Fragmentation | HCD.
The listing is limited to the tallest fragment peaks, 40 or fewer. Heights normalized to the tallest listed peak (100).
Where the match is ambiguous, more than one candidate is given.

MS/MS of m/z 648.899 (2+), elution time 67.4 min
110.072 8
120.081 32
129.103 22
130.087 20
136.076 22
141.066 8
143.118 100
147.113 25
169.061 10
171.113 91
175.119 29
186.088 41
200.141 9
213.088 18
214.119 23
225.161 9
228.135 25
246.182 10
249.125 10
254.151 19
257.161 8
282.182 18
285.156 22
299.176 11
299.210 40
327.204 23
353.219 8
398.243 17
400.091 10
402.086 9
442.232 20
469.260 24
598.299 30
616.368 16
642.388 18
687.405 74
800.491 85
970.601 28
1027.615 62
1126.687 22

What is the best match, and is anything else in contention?
AVVGGILAQEIVK
Chance of being right: 0.99

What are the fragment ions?
y1 147.113 | y2 246.182 | y5 616.368 | y6 687.405 | y7 800.491 | y9 970.601 | y10 1027.615 | y11 1126.687 | b2 171.113 | b4 327.204 | y1-H2O 129.103 | y1-NH3 130.087 | a2 143.118 | a4 299.210 | int VGG 214.119 | int GGI 228.135 | int LAQE 442.232

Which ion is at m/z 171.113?
The ion b2 gives the peak at m/z 171.113; it corresponds to the first 2 residues (AV), charge 1+.

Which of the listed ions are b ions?
b2 and b4.